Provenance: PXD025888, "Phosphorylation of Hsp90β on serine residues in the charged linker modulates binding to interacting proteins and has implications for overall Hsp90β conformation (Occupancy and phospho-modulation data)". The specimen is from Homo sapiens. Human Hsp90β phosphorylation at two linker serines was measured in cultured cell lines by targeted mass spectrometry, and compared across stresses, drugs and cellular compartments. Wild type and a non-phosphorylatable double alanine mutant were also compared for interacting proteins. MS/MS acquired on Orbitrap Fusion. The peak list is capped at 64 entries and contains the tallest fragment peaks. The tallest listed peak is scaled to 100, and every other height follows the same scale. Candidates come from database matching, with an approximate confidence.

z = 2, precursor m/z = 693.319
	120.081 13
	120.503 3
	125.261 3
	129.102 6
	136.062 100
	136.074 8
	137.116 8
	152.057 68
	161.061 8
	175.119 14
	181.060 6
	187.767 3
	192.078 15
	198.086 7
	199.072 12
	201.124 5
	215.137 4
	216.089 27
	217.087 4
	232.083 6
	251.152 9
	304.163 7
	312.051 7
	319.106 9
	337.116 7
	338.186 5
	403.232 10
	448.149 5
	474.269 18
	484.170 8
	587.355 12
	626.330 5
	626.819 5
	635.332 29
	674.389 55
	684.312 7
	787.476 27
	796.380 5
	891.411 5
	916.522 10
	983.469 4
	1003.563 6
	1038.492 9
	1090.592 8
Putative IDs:
#1 QS(+79.97)SSEISLAVER (confidence 50%)
#2 QSS(+79.97)SEISLAVER (confidence 45%)
#3 QSSS(+79.97)EISLAVER (confidence 5%)
Source protein: Protein PRRC2A (PRRC2A, P48634)
Residues: 455-466
Protein's organism: Homo sapiens
Interpreted peaks, assuming the first: 175.12 -> y1, 304.16 -> y2, 403.23 -> y3, 474.27 -> y4, 587.36 -> y5, 674.39 -> y6, 787.48 -> y7, 916.52 -> y8, 1003.56 -> y9, 1090.59 -> y10, 198.09 -> b2-H3PO4, 684.31 -> p-H2O²⁺